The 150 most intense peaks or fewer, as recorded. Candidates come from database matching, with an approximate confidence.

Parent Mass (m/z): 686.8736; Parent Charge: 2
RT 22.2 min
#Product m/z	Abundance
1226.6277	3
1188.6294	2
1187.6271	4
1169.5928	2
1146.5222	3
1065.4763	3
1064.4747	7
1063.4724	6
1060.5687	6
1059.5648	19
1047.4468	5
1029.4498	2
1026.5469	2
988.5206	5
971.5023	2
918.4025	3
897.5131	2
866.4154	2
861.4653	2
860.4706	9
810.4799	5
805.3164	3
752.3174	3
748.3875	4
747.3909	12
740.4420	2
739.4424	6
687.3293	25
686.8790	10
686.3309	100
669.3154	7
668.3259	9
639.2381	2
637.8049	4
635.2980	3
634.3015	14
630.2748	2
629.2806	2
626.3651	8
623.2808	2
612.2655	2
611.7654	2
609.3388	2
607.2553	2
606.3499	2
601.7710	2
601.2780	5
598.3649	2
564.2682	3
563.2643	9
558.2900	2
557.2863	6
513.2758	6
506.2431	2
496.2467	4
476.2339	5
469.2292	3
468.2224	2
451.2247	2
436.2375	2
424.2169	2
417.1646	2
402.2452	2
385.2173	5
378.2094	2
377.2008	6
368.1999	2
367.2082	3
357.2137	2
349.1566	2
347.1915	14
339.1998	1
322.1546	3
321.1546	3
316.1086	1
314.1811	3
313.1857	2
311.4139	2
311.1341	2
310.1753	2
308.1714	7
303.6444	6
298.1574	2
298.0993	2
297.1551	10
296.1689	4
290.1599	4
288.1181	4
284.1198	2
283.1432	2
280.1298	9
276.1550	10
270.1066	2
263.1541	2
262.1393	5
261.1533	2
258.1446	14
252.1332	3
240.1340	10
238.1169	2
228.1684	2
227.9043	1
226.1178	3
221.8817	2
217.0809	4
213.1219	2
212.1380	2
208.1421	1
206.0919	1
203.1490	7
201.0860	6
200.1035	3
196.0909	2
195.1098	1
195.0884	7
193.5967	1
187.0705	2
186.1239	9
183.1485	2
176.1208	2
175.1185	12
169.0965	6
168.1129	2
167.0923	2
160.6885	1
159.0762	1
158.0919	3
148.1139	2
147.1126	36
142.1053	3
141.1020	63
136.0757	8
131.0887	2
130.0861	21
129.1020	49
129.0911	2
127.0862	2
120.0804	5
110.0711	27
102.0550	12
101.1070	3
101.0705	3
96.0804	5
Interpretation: K(+57.02)QAQILASEAEK [0.75] / (+57.02)-KQAQILASEAEK [0.15]
Positional isomers that this scan does not fully resolve.
Protein match: Stomatin-like protein 2, mitochondrial (STOML2, Q9UJZ1)
Position in protein: 222-233
Peak annotations, taking the likeliest candidate: 129.1020 y1-H2O | 147.1126 y1 | 130.0861 y1-NH3 | 1059.5648 y10 | 258.1446 y2-H2O | 634.3015 y6 | 347.1915 y3 | 102.0550 imm. E | 747.3909 y7 | 297.1551 b2-NH3 | 276.1550 y2 | 563.2643 y5 | 860.4706 y8 | 626.3651 b5 | 513.2758 b4 | 1060.5687 y10 M+1 | 739.4424 b6 | 988.5206 y9 | 810.4799 b7 | 476.2339 y4 | 385.2173 b3 | 748.3875 y7 M+1 | 288.1181 int(ASE) | 296.1689 b2-H2O | 1187.6271 y11 | 496.2467 b4-NH3 | 314.1811 b2 | 367.2082 b3-H2O | 101.1070 imm. K | 564.2682 y5 M+1 | 101.0705 imm. Q | 1226.6277 b11 | 609.3388 b5-NH3 | 1188.6294 y11 M+1 | 598.3649 a5 | 270.1066 int(ASE-H2O) | 897.5131 b8 | 131.0887 y1-NH3 M+1 | 971.5023 y9-NH3 | 1026.5469 b9 | 148.1139 y1 M+1 | 298.1574 b2-NH3 M+1 | 313.1857 int(AQI) | 740.4420 b6 M+1

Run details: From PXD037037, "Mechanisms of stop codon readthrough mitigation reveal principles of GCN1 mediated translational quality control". Organisms in this study: Caenorhabditis elegans and Homo sapiens. The peptides come from proteins digested with trypsin. Fragmentation by HCD; spectra measured on Q Exactive HF.